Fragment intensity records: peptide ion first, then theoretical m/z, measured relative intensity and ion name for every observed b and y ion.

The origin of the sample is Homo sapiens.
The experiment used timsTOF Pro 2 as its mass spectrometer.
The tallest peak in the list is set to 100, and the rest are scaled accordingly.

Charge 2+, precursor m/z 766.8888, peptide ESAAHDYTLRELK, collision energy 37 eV
x 496.215; ab 80; ann b5 / x 545.341; ab 75; ann y4 / x 611.242; ab 100; ann b6 / x 774.305; ab 74; ann b7 / x 922.536; ab 66; ann y7 / x 988.437; ab 60; ann b9 / x 1037.563; ab 70; ann y8 / x 1174.621; ab 70; ann y9

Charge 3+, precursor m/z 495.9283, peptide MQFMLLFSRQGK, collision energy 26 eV
x 260.106; ab 46; ann b2 / x 407.175; ab 25; ann b3 / x 474.785; ab 58; ann y8(2+) / x 488.294; ab 23; ann y4 / x 540.305; ab 56; ann y9(2+) / x 575.326; ab 41; ann y5 / x 613.839; ab 37; ann y10(2+) / x 651.299; ab 29; ann b5 / x 677.869; ab 75; ann y11(2+) / x 722.394; ab 100; ann y6 /
x 835.478; ab 67; ann y7 / x 948.562; ab 47; ann y8

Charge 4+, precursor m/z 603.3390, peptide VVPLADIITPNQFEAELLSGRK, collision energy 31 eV
x 447.267; ab 59; ann y4 / x 595.345; ab 54; ann b6 / x 673.436; ab 95; ann y6 / x 696.367; ab 77; ann y12(2+) / x 744.894; ab 79; ann y13(2+) / x 795.418; ab 100; ann y14(2+) / x 802.478; ab 46; ann y7 / x 851.960; ab 94; ann y15(2+) / x 873.515; ab 62; ann y8 / x 908.502; ab 82; ann y16(2+) /
x 1002.558; ab 84; ann y9 / x 1149.626; ab 70; ann y10

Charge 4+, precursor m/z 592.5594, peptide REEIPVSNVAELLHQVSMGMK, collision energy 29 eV
x 278.153; ab 33; ann y2 / x 286.151; ab 48; ann b2 / x 313.169; ab 52; ann b5(2+) / x 335.175; ab 38; ann y3 / x 362.703; ab 37; ann b6(2+) / x 406.219; ab 41; ann b7(2+) / x 415.194; ab 35; ann b3 / x 459.220; ab 48; ann y8(2+) / x 466.215; ab 34; ann y4 / x 515.762; ab 30; ann y9(2+) /
x 528.278; ab 48; ann b4 / x 553.247; ab 31; ann y5 / x 572.304; ab 44; ann y10(2+) / x 625.330; ab 28; ann b5 / x 636.826; ab 43; ann y11(2+) / x 652.316; ab 29; ann y6 / x 672.344; ab 100; ann y12(2+) / x 721.878; ab 54; ann y13(2+) / x 724.399; ab 45; ann b6 / x 778.900; ab 85; ann y14(2+) /
x 780.374; ab 45; ann y7 / x 794.428; ab 20; ann b14(2+) / x 811.431; ab 23; ann b7 / x 822.416; ab 36; ann y15(2+) / x 871.950; ab 40; ann y16(2+) / x 917.433; ab 45; ann y8 / x 920.476; ab 42; ann y17(2+) / x 925.474; ab 26; ann b8 / x 1030.517; ab 21; ann y9 / x 1143.601; ab 13; ann y10 /
x 1272.644; ab 26; ann y11 / x 1343.681; ab 19; ann y12